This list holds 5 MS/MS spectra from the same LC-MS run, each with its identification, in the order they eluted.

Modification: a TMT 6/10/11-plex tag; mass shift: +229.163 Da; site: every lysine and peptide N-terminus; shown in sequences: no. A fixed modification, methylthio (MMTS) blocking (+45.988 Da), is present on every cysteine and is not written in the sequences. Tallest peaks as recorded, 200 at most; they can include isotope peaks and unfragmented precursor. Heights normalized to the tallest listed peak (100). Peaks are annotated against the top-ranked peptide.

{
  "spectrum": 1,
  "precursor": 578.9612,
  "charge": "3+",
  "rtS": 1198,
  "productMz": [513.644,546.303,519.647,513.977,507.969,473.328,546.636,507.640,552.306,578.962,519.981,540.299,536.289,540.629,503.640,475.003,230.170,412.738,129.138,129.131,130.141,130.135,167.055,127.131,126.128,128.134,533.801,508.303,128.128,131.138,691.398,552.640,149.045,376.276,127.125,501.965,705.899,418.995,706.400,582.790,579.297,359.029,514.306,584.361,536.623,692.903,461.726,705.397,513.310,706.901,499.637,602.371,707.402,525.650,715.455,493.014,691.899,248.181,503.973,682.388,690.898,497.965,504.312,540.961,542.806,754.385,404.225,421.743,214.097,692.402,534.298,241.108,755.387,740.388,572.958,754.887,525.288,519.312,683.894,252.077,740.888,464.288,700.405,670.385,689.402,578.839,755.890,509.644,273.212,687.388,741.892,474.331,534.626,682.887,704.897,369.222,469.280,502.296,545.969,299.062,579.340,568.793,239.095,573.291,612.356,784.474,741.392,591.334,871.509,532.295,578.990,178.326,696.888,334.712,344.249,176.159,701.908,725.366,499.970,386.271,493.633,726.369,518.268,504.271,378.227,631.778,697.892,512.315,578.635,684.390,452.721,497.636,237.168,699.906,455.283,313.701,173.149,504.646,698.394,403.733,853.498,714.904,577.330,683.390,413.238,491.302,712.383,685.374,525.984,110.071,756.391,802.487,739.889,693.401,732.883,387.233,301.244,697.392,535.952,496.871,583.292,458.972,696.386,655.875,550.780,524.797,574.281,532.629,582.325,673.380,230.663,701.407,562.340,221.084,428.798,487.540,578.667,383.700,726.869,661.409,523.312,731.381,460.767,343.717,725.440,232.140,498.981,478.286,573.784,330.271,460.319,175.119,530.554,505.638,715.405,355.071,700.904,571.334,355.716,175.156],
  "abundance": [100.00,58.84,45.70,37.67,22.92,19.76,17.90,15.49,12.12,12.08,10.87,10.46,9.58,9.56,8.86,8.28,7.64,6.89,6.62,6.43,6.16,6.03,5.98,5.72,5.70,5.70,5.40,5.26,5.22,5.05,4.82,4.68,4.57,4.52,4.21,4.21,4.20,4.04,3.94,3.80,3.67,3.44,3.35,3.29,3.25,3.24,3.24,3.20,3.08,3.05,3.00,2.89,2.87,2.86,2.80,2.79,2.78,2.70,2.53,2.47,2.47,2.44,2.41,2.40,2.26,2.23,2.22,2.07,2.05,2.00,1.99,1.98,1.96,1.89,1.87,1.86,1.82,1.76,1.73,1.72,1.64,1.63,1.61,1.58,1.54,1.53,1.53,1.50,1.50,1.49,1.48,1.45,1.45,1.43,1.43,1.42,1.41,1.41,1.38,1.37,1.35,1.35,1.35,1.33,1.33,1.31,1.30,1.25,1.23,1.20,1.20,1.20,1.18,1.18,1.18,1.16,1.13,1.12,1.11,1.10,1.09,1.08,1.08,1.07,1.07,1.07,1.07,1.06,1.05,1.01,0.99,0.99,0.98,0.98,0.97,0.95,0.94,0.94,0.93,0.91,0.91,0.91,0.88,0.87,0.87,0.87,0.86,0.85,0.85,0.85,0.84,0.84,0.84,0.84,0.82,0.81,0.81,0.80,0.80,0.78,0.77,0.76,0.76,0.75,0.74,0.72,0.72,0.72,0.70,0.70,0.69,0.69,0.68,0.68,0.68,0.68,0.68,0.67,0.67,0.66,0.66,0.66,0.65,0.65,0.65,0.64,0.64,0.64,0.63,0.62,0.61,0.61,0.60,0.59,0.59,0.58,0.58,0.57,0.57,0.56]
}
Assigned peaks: 126.128 is tag reporter; 127.125 is tag reporter; 127.131 is tag reporter; 128.128 is tag reporter; 128.134 is tag reporter; 129.131 is tag reporter; 129.138 is tag reporter; 130.135 is tag reporter; 130.141 is tag reporter; 131.138 is tag reporter; 230.170 is whole tag; 237.168 is y2++; 334.712 is b4-H3PO4++; 376.276 is y1; 378.227 is b5-H3PO4++; 383.700 is b4++; 386.271 is b1; 461.726 is b6-H3PO4++; 473.328 is y2; 474.331 is y2 M+1; 512.315 is b3-H3PO4; 518.268 is b7-H3PO4++; 546.303 is p-H3PO4+++; 546.636 is p-H3PO4+++ M+1; 572.958 is p-H2O+++; 573.291 is p-H2O+++ M+1; 578.962 is p+++; 579.297 is p+++ M+1; 582.790 is b8-H3PO4++; 583.292 is b8-H3PO4++ M+1; 584.361 is y3-H2O; 602.371 is y3; 631.778 is b8++; 715.455 is y4; 784.474 is y5-H3PO4; 871.509 is y6-H3PO4
Top candidate: RGS[+79.9663]RSS[+79.9663]IEPK - 85%; else RGS[+79.9663]RS[+79.9663]SIEPK - 10%
Elemental formula: C61[13C]8H123N19[15N]2O26P2

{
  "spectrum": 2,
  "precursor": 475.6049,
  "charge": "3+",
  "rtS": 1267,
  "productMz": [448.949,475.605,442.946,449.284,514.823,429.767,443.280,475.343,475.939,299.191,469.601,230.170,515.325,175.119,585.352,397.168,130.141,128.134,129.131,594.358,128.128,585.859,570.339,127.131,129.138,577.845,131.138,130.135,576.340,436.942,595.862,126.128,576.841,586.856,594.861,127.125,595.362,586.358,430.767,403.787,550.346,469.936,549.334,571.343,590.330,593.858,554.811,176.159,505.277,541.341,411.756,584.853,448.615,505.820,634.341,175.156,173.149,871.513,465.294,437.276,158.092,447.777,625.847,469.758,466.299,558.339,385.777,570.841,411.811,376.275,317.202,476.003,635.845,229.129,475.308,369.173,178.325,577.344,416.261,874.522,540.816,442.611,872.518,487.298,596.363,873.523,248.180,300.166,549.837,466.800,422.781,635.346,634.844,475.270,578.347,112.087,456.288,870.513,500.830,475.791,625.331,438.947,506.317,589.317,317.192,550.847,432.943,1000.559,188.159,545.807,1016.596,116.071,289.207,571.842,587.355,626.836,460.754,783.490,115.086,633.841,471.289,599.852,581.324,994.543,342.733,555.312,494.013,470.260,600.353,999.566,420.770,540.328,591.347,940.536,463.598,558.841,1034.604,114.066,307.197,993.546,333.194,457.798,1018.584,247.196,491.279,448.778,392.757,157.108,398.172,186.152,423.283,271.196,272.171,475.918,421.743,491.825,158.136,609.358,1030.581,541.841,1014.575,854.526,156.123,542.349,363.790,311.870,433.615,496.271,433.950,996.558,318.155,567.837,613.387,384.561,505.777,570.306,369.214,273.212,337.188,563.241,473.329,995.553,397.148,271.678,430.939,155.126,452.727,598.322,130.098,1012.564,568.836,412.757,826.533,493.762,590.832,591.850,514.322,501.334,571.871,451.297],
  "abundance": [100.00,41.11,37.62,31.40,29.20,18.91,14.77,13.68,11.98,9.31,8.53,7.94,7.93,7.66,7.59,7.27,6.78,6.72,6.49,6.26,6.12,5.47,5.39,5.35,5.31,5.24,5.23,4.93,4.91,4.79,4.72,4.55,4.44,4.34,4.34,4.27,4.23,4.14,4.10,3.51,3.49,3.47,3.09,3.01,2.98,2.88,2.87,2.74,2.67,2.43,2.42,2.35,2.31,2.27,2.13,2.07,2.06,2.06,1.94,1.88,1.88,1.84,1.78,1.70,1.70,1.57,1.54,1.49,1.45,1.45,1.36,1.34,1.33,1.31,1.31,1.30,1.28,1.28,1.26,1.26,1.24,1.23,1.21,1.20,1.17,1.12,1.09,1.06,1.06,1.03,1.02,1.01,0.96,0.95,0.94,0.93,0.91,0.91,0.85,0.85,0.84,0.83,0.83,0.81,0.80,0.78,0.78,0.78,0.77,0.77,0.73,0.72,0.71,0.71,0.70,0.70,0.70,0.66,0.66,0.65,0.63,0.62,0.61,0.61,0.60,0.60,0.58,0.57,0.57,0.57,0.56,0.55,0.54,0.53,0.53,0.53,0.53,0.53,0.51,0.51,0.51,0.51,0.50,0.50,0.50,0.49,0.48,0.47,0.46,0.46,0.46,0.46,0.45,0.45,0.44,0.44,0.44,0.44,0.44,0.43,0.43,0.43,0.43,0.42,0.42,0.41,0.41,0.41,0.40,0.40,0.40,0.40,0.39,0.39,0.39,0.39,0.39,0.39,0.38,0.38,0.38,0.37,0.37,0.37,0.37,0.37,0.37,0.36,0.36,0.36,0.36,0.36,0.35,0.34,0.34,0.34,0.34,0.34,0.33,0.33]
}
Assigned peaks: 112.087 is R-NH3 immonium; 126.128 is tag reporter; 127.125 is tag reporter; 127.131 is tag reporter; 128.128 is tag reporter; 128.134 is tag reporter; 129.131 is tag reporter; 129.138 is tag reporter; 130.135 is tag reporter; 130.141 is tag reporter; 131.138 is tag reporter; 157.108 is y1-H2O; 158.092 is y1-NH3; 175.119 is y1; 229.129 is y2-NH3; 230.170 is whole tag; 300.166 is y3-NH3; 317.192 is y3; 369.173 is a1; 397.168 is b1; 398.172 is b1 M+1; 416.261 is y4; 420.770 is b4-H3PO4++; 422.781 is y6++; 423.283 is y6++ M+1; 442.946 is p-H3PO4+++; 443.280 is p-H3PO4+++ M+1; 456.288 is b5-H3PO4++; 460.754 is b4-H2O++; 469.601 is p-H2O+++; 469.758 is b4++; 469.936 is p-H2O+++ M+1; 470.260 is b4++ M+1; 475.605 is p+++; 475.939 is p+++ M+1; 487.298 is y5; 496.271 is b5-H2O++; 505.277 is b5++; 505.777 is b5++ M+1; 505.820 is b6-H3PO4++; 506.317 is b6-H3PO4++ M+1; 514.823 is y8++; 515.325 is y8++ M+1; 541.341 is b7-H3PO4++; 541.841 is b7-H3PO4++ M+1; 542.349 is internal PSK; 545.807 is b6-H2O++; 554.811 is b6++; 555.312 is b6++ M+1; 563.241 is b3-H2O; 581.324 is b7-H2O++; 590.330 is b7++; 590.832 is b7++ M+1; 613.387 is internal PSKA; 625.847 is b8++; 783.490 is internal PSKAVA
Top candidate: S[+79.9663]PSKAVAAR - 99%
Elemental formula: C53[13C]8H108N15[15N]2O19P

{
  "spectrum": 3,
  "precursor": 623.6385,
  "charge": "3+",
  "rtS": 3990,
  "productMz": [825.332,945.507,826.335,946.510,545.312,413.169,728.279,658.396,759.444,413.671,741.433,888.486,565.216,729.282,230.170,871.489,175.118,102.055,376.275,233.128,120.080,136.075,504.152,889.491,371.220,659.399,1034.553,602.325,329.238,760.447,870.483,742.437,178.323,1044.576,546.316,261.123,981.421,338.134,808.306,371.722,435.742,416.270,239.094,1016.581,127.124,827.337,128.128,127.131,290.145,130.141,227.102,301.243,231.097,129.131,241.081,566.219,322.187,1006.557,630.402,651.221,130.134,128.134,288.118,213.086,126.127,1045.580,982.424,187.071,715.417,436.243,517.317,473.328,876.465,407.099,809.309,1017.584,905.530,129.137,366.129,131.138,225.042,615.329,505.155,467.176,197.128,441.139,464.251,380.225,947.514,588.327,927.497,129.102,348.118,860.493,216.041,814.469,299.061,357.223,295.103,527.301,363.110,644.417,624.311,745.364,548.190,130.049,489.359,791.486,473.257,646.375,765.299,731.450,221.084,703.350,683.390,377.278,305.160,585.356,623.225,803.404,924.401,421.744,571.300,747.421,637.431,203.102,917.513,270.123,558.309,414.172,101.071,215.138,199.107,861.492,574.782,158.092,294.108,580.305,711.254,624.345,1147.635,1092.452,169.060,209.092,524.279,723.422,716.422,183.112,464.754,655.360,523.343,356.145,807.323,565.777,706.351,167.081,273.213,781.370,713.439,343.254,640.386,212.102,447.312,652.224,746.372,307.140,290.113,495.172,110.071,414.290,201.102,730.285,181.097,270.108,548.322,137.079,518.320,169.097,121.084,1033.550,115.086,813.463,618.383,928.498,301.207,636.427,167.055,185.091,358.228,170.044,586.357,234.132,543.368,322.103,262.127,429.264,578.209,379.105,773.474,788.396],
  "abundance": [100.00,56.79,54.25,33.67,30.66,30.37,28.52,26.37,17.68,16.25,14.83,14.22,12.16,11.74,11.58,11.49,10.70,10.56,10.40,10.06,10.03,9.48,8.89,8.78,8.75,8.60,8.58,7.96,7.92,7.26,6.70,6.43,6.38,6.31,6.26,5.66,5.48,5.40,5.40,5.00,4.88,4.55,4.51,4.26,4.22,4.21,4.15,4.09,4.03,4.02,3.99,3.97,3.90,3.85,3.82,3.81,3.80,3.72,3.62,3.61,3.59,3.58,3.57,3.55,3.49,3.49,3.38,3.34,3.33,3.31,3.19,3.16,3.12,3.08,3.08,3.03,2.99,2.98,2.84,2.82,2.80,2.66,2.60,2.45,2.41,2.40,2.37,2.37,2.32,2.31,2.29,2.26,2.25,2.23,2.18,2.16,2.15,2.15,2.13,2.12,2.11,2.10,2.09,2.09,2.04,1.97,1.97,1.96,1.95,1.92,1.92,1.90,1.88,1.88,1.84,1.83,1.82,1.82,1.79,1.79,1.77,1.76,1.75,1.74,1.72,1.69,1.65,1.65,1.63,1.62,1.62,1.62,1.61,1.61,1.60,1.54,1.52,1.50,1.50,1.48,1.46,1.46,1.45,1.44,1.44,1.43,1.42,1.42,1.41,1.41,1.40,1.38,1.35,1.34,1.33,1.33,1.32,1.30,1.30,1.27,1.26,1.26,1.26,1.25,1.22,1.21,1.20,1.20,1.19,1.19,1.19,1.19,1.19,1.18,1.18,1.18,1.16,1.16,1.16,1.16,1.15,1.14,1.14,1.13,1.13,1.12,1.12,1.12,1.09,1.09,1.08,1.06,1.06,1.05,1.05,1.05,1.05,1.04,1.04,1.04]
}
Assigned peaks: 102.055 is E immonium; 120.080 is F immonium; 121.084 is F immonium M+1; 126.127 is tag reporter; 127.124 is tag reporter; 127.131 is tag reporter; 128.128 is tag reporter; 128.134 is tag reporter; 129.131 is tag reporter; 129.137 is tag reporter; 130.134 is tag reporter; 130.141 is tag reporter; 131.138 is tag reporter; 136.075 is Y immonium; 137.079 is Y immonium M+1; 158.092 is y1-NH3; 169.060 is internal EG-H2O; 175.118 is y1; 187.071 is internal EG; 197.128 is internal VP; 203.102 is internal TE-CO; 213.086 is internal TE-H2O; 215.138 is internal LT; 216.041 is Y(ph) immonium; 230.170 is whole tag; 231.097 is internal TE; 233.128 is internal PY-CO; 234.132 is internal PY-CO M+1; 261.123 is internal PY; 262.127 is internal PY M+1; 270.108 is internal TEG-H2O; 288.118 is internal TEG; 301.243 is a1; 305.160 is y2-NH3; 322.187 is y2; 329.238 is b1; 379.105 is internal YY[+79.9663]-CO; 407.099 is internal YY[+79.9663]; 413.169 is y5++; 413.671 is y5++ M+1; 414.172 is y5++ M+2; 416.270 is b2; 504.152 is internal PYY[+79.9663]; 505.155 is internal PYY[+79.9663] M+1; 517.317 is a3; 518.320 is a3 M+1; 527.301 is b3-H2O; 545.312 is b3; 546.316 is b3 M+1; 548.190 is y3-NH3; 565.216 is y3; 566.219 is y3 M+1; 630.402 is a4; 640.386 is b4-H2O; 651.221 is internal PYY[+79.9663]F; 652.224 is internal PYY[+79.9663]F M+1; 658.396 is b4; 659.399 is b4 M+1; 711.254 is y4-NH3; 728.279 is y4; 729.282 is y4 M+1; 730.285 is y4 M+2; 731.450 is a5; 741.433 is b5-H2O; 742.437 is b5-H2O M+1; 759.444 is b5; 760.447 is b5 M+1; 808.306 is y5-NH3; 809.309 is y5-NH3 M+1; 825.332 is y5; 826.335 is y5 M+1; 827.337 is y5 M+2; 860.493 is a6; 861.492 is a6 M+1; 870.483 is b6-H2O; 888.486 is b6; 889.491 is b6 M+1; 917.513 is a7; 924.401 is y6; 927.497 is b7-H2O; 928.498 is b7-H2O M+1; 945.507 is b7; 946.510 is b7 M+1; 947.514 is b7 M+2; 981.421 is y7; 982.424 is y7 M+1; 1016.581 is a8; 1017.584 is a8 M+1; 1044.576 is b8; 1045.580 is b8 M+1; 1092.452 is y8-H2O
Top candidate: VSELTEGVPYY[+79.9663]FR - 98%
Elemental formula: C81[13C]4H127N17[15N]O27P

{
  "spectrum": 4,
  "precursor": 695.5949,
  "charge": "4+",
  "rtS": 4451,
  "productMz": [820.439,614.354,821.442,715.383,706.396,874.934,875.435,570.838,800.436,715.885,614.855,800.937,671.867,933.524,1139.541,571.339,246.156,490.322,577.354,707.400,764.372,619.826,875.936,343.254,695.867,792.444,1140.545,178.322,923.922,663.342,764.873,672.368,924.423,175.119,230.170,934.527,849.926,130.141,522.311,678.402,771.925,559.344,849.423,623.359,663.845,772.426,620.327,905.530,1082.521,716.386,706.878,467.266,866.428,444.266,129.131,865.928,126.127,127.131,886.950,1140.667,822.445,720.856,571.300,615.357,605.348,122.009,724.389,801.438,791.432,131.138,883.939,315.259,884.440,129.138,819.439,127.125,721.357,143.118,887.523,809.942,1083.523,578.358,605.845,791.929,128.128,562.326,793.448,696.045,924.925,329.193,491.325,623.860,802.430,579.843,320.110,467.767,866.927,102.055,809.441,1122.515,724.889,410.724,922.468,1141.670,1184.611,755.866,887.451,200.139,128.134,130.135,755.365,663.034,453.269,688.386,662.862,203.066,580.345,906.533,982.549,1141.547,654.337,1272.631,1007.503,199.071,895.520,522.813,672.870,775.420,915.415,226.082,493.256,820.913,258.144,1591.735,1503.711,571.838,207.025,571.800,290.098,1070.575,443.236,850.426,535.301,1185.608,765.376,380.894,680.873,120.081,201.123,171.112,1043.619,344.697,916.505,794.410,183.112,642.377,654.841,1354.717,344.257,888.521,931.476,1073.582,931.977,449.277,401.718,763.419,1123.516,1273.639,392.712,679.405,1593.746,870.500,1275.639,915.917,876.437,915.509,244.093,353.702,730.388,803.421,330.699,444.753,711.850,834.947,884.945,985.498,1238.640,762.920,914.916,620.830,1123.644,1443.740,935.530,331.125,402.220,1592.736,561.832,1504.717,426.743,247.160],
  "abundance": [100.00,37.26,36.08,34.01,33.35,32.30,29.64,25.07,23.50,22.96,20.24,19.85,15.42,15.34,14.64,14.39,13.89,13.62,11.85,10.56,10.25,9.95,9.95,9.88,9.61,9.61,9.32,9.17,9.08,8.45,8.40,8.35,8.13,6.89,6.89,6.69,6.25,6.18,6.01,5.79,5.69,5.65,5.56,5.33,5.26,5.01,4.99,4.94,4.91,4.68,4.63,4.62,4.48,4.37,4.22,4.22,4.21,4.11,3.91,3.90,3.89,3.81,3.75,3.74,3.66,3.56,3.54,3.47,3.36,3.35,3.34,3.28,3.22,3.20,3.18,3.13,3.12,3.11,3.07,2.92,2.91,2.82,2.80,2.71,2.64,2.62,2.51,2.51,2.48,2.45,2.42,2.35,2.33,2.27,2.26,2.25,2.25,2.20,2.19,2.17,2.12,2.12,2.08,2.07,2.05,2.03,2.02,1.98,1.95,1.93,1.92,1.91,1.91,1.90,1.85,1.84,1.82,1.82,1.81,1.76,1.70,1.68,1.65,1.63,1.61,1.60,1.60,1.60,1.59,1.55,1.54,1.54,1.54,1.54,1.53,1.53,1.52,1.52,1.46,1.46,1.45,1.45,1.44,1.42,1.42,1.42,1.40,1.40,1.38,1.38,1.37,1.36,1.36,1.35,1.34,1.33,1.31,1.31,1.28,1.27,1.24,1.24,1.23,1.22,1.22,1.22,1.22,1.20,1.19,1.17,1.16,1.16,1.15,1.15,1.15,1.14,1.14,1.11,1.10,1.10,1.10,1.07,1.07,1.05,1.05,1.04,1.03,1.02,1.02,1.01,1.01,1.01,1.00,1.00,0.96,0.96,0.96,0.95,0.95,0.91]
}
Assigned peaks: 102.055 is E immonium; 120.081 is F immonium; 126.127 is tag reporter; 127.125 is tag reporter; 127.131 is tag reporter; 128.128 is tag reporter; 128.134 is tag reporter; 129.131 is tag reporter; 129.138 is tag reporter; 130.135 is tag reporter; 130.141 is tag reporter; 131.138 is tag reporter; 143.118 is internal GL-CO; 171.112 is internal GL; 175.119 is y1; 183.112 is internal LS-H2O; 201.123 is internal LS; 203.066 is internal SD; 207.025 is internal CG; 226.082 is internal EN-H2O; 230.170 is whole tag; 244.093 is internal EN; 246.156 is y2; 247.160 is y2 M+1; 258.144 is internal GLS; 290.098 is internal SDS; 315.259 is a1; 320.110 is internal ICG; 329.193 is y3-H3PO4; 331.125 is internal SEN; 343.254 is b1; 344.257 is b1 M+1; 443.236 is y4-H3PO4; 444.266 is y6-H3PO4++; 490.322 is b2; 491.325 is b2 M+1; 493.256 is y6++; 522.311 is y8-H3PO4++; 522.813 is y8-H3PO4++ M+1; 559.344 is b3-H2O; 570.838 is y9-H3PO4++; 571.300 is y8++; 571.339 is y9-H3PO4++ M+1; 571.800 is y8++ M+1; 571.838 is y9-H3PO4++ M+2; 577.354 is b3; 578.358 is b3 M+1; 614.354 is y10-H3PO4++; 614.855 is y10-H3PO4++ M+1; 615.357 is y10-H3PO4++ M+2; 619.826 is y9++; 620.327 is y9++ M+1; 620.830 is y9++ M+2; 654.337 is y10-H2O++; 654.841 is y10-H2O++ M+1; 663.342 is y10++; 663.845 is y10++ M+1; 671.867 is y11-H3PO4++; 672.368 is y11-H3PO4++ M+1; 672.870 is y11-H3PO4++ M+2; 678.402 is a4; 679.405 is a4 M+1; 688.386 is b4-H2O; 706.396 is b4; 707.400 is b4 M+1; 711.850 is y11-H2O++; 715.383 is y12-H3PO4++; 715.885 is y12-H3PO4++ M+1; 716.386 is y12-H3PO4++ M+2; 720.856 is y11++; 721.357 is y11++ M+1; 755.365 is y12-H2O++; 755.866 is y12-H2O++ M+1; 764.372 is y12++; 764.873 is y12++ M+1; 765.376 is y12++ M+2; 771.925 is y13-H3PO4++; 772.426 is y13-H3PO4++ M+1; 792.444 is a5; 793.448 is a5 M+1; 800.436 is y14-H3PO4++; 800.937 is y14-H3PO4++ M+1; 801.438 is y14-H3PO4++ M+2; 802.430 is b5-H2O; 820.439 is b5; 820.913 is y13++; 821.442 is b5 M+1; 822.445 is b5 M+2; 849.423 is y14++; 849.926 is y14++ M+1; 850.426 is y14++ M+2; 874.934 is y15-H3PO4++; 875.435 is y15-H3PO4++ M+1; 875.936 is y15-H3PO4++ M+2; 876.437 is y15-H3PO4++ M+3; 887.523 is y6-H3PO4; 888.521 is y6-H3PO4 M+1; 905.530 is a6; 906.533 is a6 M+1; 914.916 is y15-H2O++; 915.415 is y15-NH3++; 915.509 is b6-H2O; 915.917 is y15-NH3++ M+1; 916.505 is b6-NH3; 923.922 is y15++; 924.423 is y15++ M+1; 924.925 is y15++ M+2; 931.476 is y16-H3PO4++; 931.977 is y16-H3PO4++ M+1; 933.524 is b6; 934.527 is b6 M+1; 935.530 is b6 M+2; 985.498 is y6; 1043.619 is y8-H3PO4; 1082.521 is b7; 1083.523 is b7 M+1; 1122.515 is b8-NH3; 1123.516 is b8-NH3 M+1; 1139.541 is b8; 1140.545 is b8 M+1; 1140.667 is y9-H3PO4; 1141.547 is b8 M+2; 1141.670 is y9-H3PO4 M+1; 1238.640 is y9
Top candidate: IFSENICGLSDSPGVSKNT[+79.9663]AR - 90%; else IFSENICGLSDSPGVS[+79.9663]KNTAR - 5%
Elemental formula: C109[13C]8H194N29[15N]2O40PS2

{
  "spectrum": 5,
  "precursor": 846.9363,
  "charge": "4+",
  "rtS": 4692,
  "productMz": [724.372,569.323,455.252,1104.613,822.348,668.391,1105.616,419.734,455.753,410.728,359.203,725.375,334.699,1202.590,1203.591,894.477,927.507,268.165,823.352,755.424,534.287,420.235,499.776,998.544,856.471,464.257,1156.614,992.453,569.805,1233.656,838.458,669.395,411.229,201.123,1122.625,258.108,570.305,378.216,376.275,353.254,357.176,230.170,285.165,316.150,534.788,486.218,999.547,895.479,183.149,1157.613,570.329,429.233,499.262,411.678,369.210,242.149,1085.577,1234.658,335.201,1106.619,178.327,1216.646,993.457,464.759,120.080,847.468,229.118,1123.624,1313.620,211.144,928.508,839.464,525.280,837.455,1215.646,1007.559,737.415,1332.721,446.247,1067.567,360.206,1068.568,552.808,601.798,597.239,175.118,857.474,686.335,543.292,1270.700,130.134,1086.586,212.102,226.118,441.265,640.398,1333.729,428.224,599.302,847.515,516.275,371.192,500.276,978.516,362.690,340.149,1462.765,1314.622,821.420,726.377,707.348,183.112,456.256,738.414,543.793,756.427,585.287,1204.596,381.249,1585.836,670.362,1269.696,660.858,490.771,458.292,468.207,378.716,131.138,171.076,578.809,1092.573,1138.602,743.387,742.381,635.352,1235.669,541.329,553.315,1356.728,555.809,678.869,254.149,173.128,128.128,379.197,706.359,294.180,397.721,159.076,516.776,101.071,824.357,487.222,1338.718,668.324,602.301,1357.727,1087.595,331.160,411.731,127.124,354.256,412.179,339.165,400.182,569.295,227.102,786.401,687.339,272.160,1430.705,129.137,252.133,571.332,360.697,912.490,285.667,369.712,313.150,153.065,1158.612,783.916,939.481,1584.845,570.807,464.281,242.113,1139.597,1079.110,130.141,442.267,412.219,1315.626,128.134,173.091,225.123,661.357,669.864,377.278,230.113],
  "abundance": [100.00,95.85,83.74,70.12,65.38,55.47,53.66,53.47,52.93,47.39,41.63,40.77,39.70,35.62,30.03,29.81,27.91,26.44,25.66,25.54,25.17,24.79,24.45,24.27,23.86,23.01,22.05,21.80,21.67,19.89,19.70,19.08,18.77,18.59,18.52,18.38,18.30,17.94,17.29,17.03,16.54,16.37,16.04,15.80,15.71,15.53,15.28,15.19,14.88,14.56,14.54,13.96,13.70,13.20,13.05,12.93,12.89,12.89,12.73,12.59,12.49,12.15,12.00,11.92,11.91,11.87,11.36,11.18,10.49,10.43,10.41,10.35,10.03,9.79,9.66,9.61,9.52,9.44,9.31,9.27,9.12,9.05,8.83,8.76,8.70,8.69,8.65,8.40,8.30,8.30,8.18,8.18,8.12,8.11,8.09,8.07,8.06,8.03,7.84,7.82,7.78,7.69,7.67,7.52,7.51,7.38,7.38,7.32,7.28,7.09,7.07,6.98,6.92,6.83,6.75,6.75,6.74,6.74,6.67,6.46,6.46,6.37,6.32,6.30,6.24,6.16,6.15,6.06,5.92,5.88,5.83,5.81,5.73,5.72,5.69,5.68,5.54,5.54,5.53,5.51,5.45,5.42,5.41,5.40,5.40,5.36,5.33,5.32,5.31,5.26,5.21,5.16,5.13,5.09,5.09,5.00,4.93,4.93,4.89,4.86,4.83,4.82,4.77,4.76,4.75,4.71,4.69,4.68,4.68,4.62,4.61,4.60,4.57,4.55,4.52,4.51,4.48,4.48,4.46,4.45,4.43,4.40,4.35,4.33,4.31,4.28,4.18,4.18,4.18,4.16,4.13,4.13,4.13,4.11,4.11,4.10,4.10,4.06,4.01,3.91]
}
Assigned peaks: 101.071 is Q immonium; 127.124 is tag reporter; 128.128 is tag reporter; 128.134 is tag reporter; 129.137 is tag reporter; 130.134 is tag reporter; 130.141 is tag reporter; 131.138 is tag reporter; 159.076 is internal AS; 173.091 is internal TA; 173.128 is internal LS-CO; 175.118 is y1; 183.112 is internal LS-H2O; 183.149 is internal PL-CO; 201.123 is internal LS; 211.144 is internal PL; 212.102 is internal AAS-H2O; 226.118 is internal PQ; 227.102 is internal EP; 229.118 is internal LD; 230.113 is internal AAS; 230.170 is whole tag; 242.149 is internal LQ; 254.149 is internal SAL-H2O; 258.108 is internal QE; 268.165 is internal PLG; 272.160 is internal SAL; 316.150 is internal SLD; 331.160 is internal STAA; 357.176 is internal DLQ; 359.203 is y3; 360.206 is y3 M+1; 362.690 is y7-H3PO4++; 371.192 is internal LQE; 381.249 is internal PLGL; 411.678 is y7++; 412.179 is y7++ M+1; 428.224 is y4-H3PO4; 429.233 is internal LSLD; 441.265 is b3; 442.267 is b3 M+1; 486.218 is internal DLQE; 487.222 is internal DLQE M+1; 499.262 is y5-H3PO4; 541.329 is a4; 552.808 is y11-H3PO4++; 553.315 is y11-H3PO4++ M+1; 569.323 is b4; 570.329 is b4 M+1; 571.332 is b4 M+2; 597.239 is y5; 601.798 is y11++; 602.301 is y11++ M+1; 640.398 is a5; 668.391 is b5; 669.395 is b5 M+1; 724.372 is y7-H3PO4; 725.375 is y7-H3PO4 M+1; 726.377 is y7-H3PO4 M+2; 737.415 is b6-H2O; 738.414 is b6-H2O M+1; 755.424 is b6; 756.427 is b6 M+1; 822.348 is y7; 823.352 is y7 M+1; 824.357 is y7 M+2; 837.455 is y8-H3PO4; 838.458 is b7-H2O; 839.464 is b7-H2O M+1; 856.471 is b7; 857.474 is b7 M+1; 894.477 is y9-H3PO4; 895.479 is y9-H3PO4 M+1; 927.507 is b8; 928.508 is b8 M+1; 992.453 is y9; 993.457 is y9 M+1; 998.544 is b9; 999.547 is b9 M+1; 1007.559 is y10-H3PO4; 1067.567 is b10-H2O; 1068.568 is b10-H2O M+1; 1085.577 is b10; 1086.586 is b10 M+1; 1087.595 is b10 M+2; 1104.613 is y11-H3PO4; 1105.616 is y11-H3PO4 M+1; 1106.619 is y11-H3PO4 M+2; 1138.602 is b11-H2O; 1139.597 is b11-H2O M+1; 1156.614 is b11; 1157.613 is b11 M+1; 1158.612 is b11 M+2; 1202.590 is y11; 1203.591 is y11 M+1; 1204.596 is y11 M+2; 1233.656 is y12-H3PO4; 1234.658 is y12-H3PO4 M+1; 1235.669 is y12-H3PO4 M+2; 1269.696 is b12; 1270.700 is b12 M+1; 1313.620 is y12-H2O; 1314.622 is y12-H2O M+1; 1315.626 is y12-H2O M+2; 1332.721 is y13-H3PO4; 1333.729 is y13-H3PO4 M+1; 1338.718 is b13-H2O; 1356.728 is b13; 1357.727 is b13 M+1; 1430.705 is y13; 1584.845 is b15; 1585.836 is b15 M+1
Top candidate: GPGQVSTAASALSLDLQEVEPLGLPQAS[+79.9663]PSR - 99%
Elemental formula: C140[13C]4H240N38[15N]O52P

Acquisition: The sample is from Mus musculus. The sample: strain: C57BL/6J; material: quadriceps muscle; extract: TiO2 phosphopeptide enrichment (acetyl-lysine flow-through); sex: female; mixed groups: young, aged, aged + Corylin, pooled reference. Proteins were cut into peptides with trypsin. The instrument was Orbitrap Fusion Lumos.